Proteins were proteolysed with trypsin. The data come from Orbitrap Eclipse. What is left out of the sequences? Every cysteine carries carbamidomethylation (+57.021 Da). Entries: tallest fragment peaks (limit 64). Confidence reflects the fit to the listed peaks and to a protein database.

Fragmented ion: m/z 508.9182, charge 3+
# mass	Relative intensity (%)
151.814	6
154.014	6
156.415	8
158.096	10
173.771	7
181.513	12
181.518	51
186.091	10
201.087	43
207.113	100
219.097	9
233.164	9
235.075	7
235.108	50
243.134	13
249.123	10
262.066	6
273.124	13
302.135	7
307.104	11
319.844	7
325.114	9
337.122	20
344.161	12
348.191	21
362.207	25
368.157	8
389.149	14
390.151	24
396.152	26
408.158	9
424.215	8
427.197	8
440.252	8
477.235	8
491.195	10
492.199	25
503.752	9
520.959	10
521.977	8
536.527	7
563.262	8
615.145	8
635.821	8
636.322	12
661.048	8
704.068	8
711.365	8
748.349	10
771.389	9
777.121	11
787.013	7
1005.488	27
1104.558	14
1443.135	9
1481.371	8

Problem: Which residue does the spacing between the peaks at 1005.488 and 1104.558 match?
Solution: The gap equals 99.070 and corresponds to valine (V), which has a residue mass of 99.068.

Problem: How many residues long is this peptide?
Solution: It has 14 residues.

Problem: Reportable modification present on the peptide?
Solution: No, none to report.

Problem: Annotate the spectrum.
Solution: 201.09 -> y2-H2O, 207.11 -> a2, 219.10 -> y2, 235.11 -> b2, 302.14 -> y3-H2O, 348.19 -> b3, 477.24 -> b4, 748.35 -> b7, 1005.49 -> b9, 1104.56 -> b10

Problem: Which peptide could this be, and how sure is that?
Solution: SFIEEAAKEVTTEA [99%]

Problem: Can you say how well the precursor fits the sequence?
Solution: Theoretical m/z = 508.9191, thus error = -1.8 ppm.

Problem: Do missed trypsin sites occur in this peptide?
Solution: Yes, 1: after K8.

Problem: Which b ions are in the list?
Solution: b2, b3, b4, b7, b9 and b10.